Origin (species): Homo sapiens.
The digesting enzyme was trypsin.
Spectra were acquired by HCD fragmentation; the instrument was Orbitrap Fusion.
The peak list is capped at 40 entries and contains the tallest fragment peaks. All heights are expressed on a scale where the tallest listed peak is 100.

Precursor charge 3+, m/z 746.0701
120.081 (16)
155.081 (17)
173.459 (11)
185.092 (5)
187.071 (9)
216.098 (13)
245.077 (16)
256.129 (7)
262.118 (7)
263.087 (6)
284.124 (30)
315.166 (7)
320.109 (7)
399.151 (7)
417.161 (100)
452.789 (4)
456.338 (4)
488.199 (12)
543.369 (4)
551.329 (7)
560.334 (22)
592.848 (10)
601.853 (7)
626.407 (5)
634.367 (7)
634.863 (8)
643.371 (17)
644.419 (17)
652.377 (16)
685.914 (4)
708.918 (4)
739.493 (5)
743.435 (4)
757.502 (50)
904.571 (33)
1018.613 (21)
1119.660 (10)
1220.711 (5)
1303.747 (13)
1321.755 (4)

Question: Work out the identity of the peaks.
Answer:
y2 +ED: 263.087
y3 +G: 320.109
y4 +P: 417.161
y5 +A: 488.199
b2 +(+229.16)-LL: 456.338
b3 +S: 543.369
b4 +T: 644.419
b5 +L: 757.502
b6 +F: 904.571
b7 +N: 1018.613
b8 +T: 1119.660
b9 +T: 1220.711
b10 +T: 1321.755
y2-H2O: 245.077
y4-H2O: 399.151
b4-H2O: 626.407
b5-H2O: 739.493
b10-H2O: 1303.747
int PG: 155.081
int GE: 187.071
int NT: 216.098
int FN: 262.118
int PGE: 284.124
int SQV: 315.166
immonium F: 120.081

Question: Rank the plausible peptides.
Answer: (+229.16)-LLSTLFNTTTISQVAPGED - near certain, 99%

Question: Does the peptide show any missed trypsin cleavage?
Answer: Zero.

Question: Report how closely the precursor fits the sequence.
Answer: The calculated value is m/z 746.0685, and the resulting error is +2.1 ppm.

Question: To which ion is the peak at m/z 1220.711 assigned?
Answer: m/z 1220.711 is labelled b9, which refers to the first 9 residues (LLSTLFNTT), charge 1+.